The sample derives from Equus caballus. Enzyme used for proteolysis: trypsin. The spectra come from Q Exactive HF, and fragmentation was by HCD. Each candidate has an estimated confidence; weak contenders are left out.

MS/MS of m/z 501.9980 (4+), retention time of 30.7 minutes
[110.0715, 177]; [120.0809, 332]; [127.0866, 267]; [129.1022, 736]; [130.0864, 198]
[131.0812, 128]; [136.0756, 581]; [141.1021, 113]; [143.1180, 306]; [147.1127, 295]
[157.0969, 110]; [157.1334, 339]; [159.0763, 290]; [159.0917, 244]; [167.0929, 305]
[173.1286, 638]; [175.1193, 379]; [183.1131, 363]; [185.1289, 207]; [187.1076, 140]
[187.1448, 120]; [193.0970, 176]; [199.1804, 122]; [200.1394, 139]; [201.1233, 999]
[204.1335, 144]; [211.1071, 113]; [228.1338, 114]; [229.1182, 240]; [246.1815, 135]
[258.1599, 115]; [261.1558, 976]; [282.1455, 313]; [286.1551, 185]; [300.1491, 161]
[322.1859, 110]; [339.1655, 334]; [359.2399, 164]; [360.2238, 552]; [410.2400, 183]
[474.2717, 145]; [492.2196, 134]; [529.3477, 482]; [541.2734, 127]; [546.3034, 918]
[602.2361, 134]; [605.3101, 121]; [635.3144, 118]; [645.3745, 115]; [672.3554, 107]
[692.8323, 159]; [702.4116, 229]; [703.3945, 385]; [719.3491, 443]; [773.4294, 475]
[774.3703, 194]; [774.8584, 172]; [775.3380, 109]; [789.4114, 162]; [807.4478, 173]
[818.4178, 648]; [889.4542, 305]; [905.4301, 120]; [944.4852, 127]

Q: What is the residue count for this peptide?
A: Number of residues: 18.

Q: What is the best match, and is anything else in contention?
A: TGVSLYDTSHGFHEEVVK (0.99)

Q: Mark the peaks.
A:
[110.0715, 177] immonium H; [120.0809, 332] immonium F; [127.0866, 267] ?; [129.1022, 736] y1-H2O; [130.0864, 198] y1-NH3
[131.0812, 128] a2; [136.0756, 581] immonium Y; [141.1021, 113] ?; [143.1180, 306] ?; [147.1127, 295] y1
[157.0969, 110] ?; [157.1334, 339] ?; [159.0763, 290] b2; [159.0917, 244] ?; [167.0929, 305] ?
[173.1286, 638] y3++; [175.1193, 379] ?; [183.1131, 363] ?; [185.1289, 207] ?; [187.1076, 140] ?
[187.1448, 120] ?; [193.0970, 176] ?; [199.1804, 122] ?; [200.1394, 139] ?; [201.1233, 999] ?
[204.1335, 144] ?; [211.1071, 113] ?; [228.1338, 114] ?; [229.1182, 240] ?; [246.1815, 135] y2
[258.1599, 115] ?; [261.1558, 976] ?; [282.1455, 313] ?; [286.1551, 185] ?; [300.1491, 161] ?
[322.1859, 110] ?; [339.1655, 334] ?; [359.2399, 164] ?; [360.2238, 552] ?; [410.2400, 183] ?
[474.2717, 145] ?; [492.2196, 134] ?; [529.3477, 482] ?; [541.2734, 127] y9++; [546.3034, 918] ?
[602.2361, 134] ?; [605.3101, 121] ?; [635.3144, 118] y11++; [645.3745, 115] ?; [672.3554, 107] ?
[692.8323, 159] y12++; [702.4116, 229] ?; [703.3945, 385] ?; [719.3491, 443] ?; [773.4294, 475] ?
[774.3703, 194] ?; [774.8584, 172] ?; [775.3380, 109] ?; [789.4114, 162] ?; [807.4478, 173] ?
[818.4178, 648] ?; [889.4542, 305] ?; [905.4301, 120] ?; [944.4852, 127] y8